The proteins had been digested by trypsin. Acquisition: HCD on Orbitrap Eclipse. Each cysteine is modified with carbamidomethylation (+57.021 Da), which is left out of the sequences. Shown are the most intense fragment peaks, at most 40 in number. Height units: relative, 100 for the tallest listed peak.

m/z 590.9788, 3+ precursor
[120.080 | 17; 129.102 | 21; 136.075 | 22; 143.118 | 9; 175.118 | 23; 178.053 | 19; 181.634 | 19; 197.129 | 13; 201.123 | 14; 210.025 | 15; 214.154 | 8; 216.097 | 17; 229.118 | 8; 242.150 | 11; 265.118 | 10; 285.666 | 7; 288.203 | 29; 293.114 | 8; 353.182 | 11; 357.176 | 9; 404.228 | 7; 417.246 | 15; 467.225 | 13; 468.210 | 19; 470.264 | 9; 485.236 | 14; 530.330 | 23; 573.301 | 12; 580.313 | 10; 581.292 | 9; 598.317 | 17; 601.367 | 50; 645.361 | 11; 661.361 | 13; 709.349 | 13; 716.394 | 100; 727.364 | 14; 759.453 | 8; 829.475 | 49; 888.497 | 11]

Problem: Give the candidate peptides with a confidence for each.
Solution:
#1 QLQDIESQLDALELR	99%

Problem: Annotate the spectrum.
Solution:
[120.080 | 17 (unknown); 129.102 | 21 (unknown); 136.075 | 22 (unknown); 143.118 | 9 (unknown); 175.118 | 23 (y1); 178.053 | 19 (unknown); 181.634 | 19 (unknown); 197.129 | 13 (unknown); 201.123 | 14 (int. DI-28); 210.025 | 15 (unknown); 214.154 | 8 (a2); 216.097 | 17 (int. SQ); 229.118 | 8 (int. DI); 242.150 | 11 (b2); 265.118 | 10 (unknown); 285.666 | 7 (unknown); 288.203 | 29 (y2); 293.114 | 8 (unknown); 353.182 | 11 (b3-17); 357.176 | 9 (int. LQD); 404.228 | 7 (unknown); 417.246 | 15 (y3); 467.225 | 13 (b4-18); 468.210 | 19 (b4-17); 470.264 | 9 (y8-18(2+)); 485.236 | 14 (b4); 530.330 | 23 (y4); 573.301 | 12 (unknown); 580.313 | 10 (b5-18); 581.292 | 9 (b5-17); 598.317 | 17 (b5); 601.367 | 50 (y5); 645.361 | 11 (unknown); 661.361 | 13 (unknown); 709.349 | 13 (b6-18); 716.394 | 100 (y6); 727.364 | 14 (b6); 759.453 | 8 (unknown); 829.475 | 49 (y7); 888.497 | 11 (unknown)]

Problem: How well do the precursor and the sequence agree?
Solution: Taking 590.9793 as the calculated m/z, the error equals -0.8 ppm.

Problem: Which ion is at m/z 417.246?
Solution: You are looking at y3 at m/z 417.246, which corresponds to the last 3 residues (ELR), charge 1+.

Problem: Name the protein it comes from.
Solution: MICAL-like protein 2 (Micall2, Q3TN34), residues 849 to 863.